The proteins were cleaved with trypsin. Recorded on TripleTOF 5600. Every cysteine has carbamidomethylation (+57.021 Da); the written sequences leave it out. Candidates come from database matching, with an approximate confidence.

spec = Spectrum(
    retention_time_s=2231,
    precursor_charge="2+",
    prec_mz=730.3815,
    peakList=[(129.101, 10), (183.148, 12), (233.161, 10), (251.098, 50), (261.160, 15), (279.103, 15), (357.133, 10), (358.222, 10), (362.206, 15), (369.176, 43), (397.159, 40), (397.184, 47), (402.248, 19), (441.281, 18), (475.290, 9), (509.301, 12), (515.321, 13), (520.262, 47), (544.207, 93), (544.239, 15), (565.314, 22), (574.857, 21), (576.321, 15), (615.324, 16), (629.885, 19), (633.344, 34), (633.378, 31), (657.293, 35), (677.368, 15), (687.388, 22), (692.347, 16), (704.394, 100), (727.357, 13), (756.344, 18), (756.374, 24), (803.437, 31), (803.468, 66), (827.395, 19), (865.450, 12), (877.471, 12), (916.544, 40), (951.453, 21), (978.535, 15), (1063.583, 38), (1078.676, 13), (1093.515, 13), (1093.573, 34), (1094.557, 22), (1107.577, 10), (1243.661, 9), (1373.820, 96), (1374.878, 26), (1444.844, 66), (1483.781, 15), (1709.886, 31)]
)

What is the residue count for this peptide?
14 residues in total.

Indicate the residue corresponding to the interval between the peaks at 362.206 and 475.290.
Peak-to-peak difference 113.084; matches leucine or isoleucine (L/I), residue mass 113.084.

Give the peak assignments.
261.160 is y2, 362.206 is y3, 475.290 is y4, 633.344 is y6, 704.394 is y7, 803.468 is y8, 916.544 is y9, 1063.583 is y10, 544.207 is b5, 657.293 is b6, 756.374 is b7, 827.395 is b8, 129.101 is y1-18

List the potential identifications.
[Gln->pyro-Glu]-QADVM[Oxidation]IVAGTLTNK [99%]

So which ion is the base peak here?
Peak at m/z 704.394, assigned y7: the last 7 residues (AGTLTNK), charge 1+.

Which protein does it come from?
NADH dehydrogenase [ubiquinone] iron-sulfur protein 7, mitochondrial (Ndufs7, Q9DC70), residues 127 to 140.